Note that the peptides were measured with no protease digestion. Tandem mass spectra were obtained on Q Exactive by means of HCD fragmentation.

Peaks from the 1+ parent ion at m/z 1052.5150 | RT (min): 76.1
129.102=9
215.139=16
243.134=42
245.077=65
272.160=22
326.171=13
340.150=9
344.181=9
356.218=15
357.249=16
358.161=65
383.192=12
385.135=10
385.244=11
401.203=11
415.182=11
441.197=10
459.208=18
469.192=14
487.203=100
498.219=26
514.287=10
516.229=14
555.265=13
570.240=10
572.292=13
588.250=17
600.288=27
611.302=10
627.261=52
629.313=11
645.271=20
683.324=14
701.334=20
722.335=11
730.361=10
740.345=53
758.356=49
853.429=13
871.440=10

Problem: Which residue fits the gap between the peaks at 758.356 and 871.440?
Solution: The observed gap, 113.084, agrees with the residue mass of leucine or isoleucine (L/I), 113.084.

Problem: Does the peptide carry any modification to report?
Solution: No, nothing to report.

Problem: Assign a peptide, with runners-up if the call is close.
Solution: DEIELTGIY (0.99)

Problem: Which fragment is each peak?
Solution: 215.139 [LT internal], 243.134 [EI internal], 245.077 [b2], 272.160 [LTG internal], 326.171 [ELT-H2O internal], 344.181 [ELT internal], 356.218 [IEL internal], 358.161 [b3], 385.244 [LTGI internal], 401.203 [ELTG internal], 459.208 [a4], 469.192 [b4-H2O], 487.203 [b4], 572.292 [a5], 600.288 [b5], 683.324 [b6-H2O], 701.334 [b6], 730.361 [a7], 740.345 [b7-H2O], 758.356 [b7], 853.429 [b8-H2O], 871.440 [b8]

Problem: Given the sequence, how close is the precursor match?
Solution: The theoretical m/z is 1052.5146, which gives an error of +0.3 ppm.